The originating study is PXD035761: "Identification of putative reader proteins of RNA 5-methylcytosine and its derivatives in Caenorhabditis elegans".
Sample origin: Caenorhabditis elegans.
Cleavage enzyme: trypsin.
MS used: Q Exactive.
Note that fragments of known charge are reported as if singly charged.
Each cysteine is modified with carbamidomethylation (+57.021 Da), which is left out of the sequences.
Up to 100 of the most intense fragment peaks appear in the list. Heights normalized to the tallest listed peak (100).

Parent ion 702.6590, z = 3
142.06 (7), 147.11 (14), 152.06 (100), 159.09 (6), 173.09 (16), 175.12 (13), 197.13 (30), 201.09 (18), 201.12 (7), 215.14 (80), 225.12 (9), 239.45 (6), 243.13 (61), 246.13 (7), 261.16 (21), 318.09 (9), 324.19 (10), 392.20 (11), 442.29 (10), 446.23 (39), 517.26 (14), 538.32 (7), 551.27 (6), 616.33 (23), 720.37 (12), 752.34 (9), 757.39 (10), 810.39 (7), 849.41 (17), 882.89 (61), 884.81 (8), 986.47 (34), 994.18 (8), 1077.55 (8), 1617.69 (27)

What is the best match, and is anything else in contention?
ELVFDNCEIHESQIMGGK 99%

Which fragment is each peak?
147.11 (y1 +K) | 261.16 (y3 +GG) | 392.20 (y4 +M) | 720.37 (y7 +SQI) | 849.41 (y8 +E) | 986.47 (y9 +H) | 1617.69 (y14) | 882.89 (y15++ +F) | 243.13 (b2 +EL) | 225.12 (b2-H2O) | 324.19 (b3-H2O) | 215.14 (a2)

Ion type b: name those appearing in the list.
b2.

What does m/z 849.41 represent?
The m/z 849.41 peak is y8, meaning the last 8 residues (ESQIMGGK), charge 1+.